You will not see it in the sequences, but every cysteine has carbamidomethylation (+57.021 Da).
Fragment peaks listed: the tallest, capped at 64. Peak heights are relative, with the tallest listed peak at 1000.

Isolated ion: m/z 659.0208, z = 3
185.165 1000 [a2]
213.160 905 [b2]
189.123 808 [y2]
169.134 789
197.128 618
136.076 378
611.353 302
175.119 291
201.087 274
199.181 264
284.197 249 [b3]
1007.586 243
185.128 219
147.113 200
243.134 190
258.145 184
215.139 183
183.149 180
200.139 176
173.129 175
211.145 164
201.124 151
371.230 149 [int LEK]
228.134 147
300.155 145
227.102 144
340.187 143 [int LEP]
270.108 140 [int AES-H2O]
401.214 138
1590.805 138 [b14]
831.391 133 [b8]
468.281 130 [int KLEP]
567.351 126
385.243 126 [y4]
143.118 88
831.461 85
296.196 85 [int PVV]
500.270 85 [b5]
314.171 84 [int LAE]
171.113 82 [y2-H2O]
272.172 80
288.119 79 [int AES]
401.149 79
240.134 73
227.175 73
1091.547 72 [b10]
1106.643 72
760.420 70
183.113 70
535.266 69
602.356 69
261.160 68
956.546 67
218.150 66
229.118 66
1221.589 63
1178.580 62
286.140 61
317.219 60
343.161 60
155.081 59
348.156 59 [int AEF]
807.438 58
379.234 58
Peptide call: VLAESMAEFLEKLEPVVA
Probability correct: 90%
Modified residues: none | Chemical formula: C90H147N19O28S | Monoisotopic mass: 1974.0384 Da | Precursor error: +1.1 ppm | Matched intensity: 38% | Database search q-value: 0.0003 | Organism: Aliivibrio salmonicida

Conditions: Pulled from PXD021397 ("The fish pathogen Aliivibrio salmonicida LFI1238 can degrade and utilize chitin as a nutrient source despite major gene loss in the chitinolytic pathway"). The material is from Aliivibrio salmonicida LFI1238. The sample: strain: LFI1238; medium: minimal medium with 1% beta-chitin as sole carbon source; time: mid-exponential phase. Cleavage enzyme: trypsin. Which instrument and fragmentation? Q Exactive and HCD.